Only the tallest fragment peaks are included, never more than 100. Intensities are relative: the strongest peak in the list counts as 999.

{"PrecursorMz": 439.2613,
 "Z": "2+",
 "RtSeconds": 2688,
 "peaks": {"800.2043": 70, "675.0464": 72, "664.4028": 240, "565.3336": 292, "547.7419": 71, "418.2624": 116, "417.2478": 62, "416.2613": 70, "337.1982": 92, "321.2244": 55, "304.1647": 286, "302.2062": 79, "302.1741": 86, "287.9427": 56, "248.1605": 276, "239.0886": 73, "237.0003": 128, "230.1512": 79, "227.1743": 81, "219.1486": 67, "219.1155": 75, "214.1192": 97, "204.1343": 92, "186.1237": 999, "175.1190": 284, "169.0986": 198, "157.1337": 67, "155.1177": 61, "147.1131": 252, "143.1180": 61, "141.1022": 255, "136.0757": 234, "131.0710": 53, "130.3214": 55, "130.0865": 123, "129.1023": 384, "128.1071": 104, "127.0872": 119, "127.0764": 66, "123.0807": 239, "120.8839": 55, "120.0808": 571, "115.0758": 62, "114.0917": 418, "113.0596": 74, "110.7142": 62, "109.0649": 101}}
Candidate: NVVFGLTK (firm, 99%)
PTMs: none
Formula: C41H68N10O11
Error: +1.3 ppm
Bond coverage: 5 of 7
Source protein: 40S ribosomal protein S18 (PHATRDRAFT_30486, B7GB86)
Neutral mass: 876.508 Da
Order not shown by the fragments: N1-V2, G5-L6
Peak labels: imm(F) (120.0808), y1-H2O+ (129.1023), y1-NH3+ (130.0865), y1+ (147.1131), a2+ (186.1237), b2+ (214.1192), y2-H2O+ (230.1512), y2+ (248.1605), internal-VFG (304.1647), internal-VFGL (417.2478), y4+ (418.2624), y5+ (565.3336), y6+ (664.4028)

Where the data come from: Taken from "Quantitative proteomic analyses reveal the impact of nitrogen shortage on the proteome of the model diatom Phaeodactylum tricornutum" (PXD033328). The biological source of the sample is Phaeodactylum tricornutum. Recorded for this sample: strain: Pt1 CCMP2561; material: cells; time: 7 days. Enzyme used for proteolysis: trypsin. The measurements used Q Exactive HF as the mass spectrometer and HCD for fragmentation.